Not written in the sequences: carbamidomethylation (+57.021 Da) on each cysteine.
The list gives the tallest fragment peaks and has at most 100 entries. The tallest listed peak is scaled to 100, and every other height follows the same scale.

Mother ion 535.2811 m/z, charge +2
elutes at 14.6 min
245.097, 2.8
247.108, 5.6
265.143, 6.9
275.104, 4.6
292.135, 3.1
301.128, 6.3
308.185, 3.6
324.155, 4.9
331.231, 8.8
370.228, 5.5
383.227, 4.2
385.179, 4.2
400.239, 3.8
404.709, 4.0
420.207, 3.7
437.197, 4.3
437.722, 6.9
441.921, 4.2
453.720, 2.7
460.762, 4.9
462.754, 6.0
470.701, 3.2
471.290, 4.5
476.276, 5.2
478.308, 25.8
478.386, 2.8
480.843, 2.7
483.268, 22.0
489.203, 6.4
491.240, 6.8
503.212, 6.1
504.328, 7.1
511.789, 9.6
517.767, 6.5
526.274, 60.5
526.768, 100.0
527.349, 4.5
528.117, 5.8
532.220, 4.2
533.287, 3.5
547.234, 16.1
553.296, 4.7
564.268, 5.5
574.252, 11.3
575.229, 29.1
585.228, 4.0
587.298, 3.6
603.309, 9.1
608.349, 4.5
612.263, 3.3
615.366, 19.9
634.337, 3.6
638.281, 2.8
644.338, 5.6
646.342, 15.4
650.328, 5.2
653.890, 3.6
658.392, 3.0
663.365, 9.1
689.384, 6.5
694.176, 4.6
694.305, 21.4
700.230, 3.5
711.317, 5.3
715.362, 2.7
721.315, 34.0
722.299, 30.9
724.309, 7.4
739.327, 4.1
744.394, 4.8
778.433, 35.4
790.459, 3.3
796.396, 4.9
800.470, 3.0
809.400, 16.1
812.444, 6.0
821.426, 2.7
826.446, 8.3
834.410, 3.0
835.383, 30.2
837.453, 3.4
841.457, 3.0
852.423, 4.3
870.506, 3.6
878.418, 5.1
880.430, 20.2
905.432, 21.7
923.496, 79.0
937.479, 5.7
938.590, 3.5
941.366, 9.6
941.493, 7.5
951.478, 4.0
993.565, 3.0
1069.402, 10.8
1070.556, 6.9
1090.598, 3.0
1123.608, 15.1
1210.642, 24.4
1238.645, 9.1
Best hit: QYYHFLAK (prob. 0.99)
Modifications: none | Molecular formula: C53H72N12O12 | Calculated mass: 1068.5393 Da | Mass error: +7.8 ppm | Intensity explained: 43% | Bond coverage: 6 of 7 | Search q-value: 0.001 | Residues the ladder does not order: A7-K8
Peak labels: 275.104 is b2-NH3, 292.135 is b2, 308.185 is y5^2+, 331.231 is y3, 453.720 is b7-NH3^2+, 478.308 is y4, 526.274 is prec-H2O^2+, 526.768 is prec-NH3^2+, 574.252 is b4-H2O, 575.229 is b4-NH3, 615.366 is y5, 721.315 is b5-H2O, 722.299 is b5-NH3, 739.327 is b5, 778.433 is y6, 834.410 is b6-H2O, 835.383 is b6-NH3, 852.423 is b6, 905.432 is b7-H2O, 941.493 is y7

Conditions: Species of origin: Phytophthora nicotianae. Sample details: material: zoospore flagella membrane fraction; time: zoospore stage; medium: V8 liquid medium, then 2% water agar for 7 days, zoospores released in water; extract: membrane-enriched (Mem-PER), SDS-PAGE gel band in-gel tryptic digest. Proteolysis: trypsin. Instrument used: timsTOF Pro.